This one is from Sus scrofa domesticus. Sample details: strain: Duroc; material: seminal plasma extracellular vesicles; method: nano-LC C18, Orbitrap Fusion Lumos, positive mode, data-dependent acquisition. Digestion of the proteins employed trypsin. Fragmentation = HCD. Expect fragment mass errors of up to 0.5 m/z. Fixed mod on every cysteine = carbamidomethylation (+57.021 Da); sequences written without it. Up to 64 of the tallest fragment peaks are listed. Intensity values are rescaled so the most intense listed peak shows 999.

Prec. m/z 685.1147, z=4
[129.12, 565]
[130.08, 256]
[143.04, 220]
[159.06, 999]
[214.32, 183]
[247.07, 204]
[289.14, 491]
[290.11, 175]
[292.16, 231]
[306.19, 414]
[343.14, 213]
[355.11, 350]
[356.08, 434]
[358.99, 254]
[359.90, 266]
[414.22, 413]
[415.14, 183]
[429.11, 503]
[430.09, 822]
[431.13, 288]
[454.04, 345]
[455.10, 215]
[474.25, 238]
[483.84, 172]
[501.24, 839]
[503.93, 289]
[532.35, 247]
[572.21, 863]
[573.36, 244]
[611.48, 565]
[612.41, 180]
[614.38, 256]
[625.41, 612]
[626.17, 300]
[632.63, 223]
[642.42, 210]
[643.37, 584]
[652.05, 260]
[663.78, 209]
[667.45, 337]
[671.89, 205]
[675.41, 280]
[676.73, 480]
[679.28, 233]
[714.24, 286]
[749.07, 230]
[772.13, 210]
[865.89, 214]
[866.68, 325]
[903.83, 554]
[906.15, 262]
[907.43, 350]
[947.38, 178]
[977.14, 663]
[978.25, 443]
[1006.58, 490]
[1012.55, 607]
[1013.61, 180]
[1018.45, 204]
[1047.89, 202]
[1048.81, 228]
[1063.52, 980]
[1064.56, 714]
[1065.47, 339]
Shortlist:
- AAAAGRLPAQVPGAHQPSASGGAAAASAAPR, 98%
Modifications: none
Calculated monoisotopic mass: 2736.4168 Da
Precursor mass error: +4.7 ppm
Intensity explained: 31%
Bonds covered: 12 of 30
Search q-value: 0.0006
Fragment assignments: 143.04 -> b2, 306.19 -> b7^2, 343.14 -> y3, 414.22 -> y4, 501.24 -> y5, 503.93 -> b11^2, 572.21 -> y6, 573.36 -> y6 isotope, 643.37 -> y7, 714.24 -> y8, 749.07 -> b16^2, 866.68 -> y20^2, 907.43 -> b10, 977.14 -> b22^2, 1006.58 -> b11, 1012.55 -> b23^2, 1047.89 -> b24^2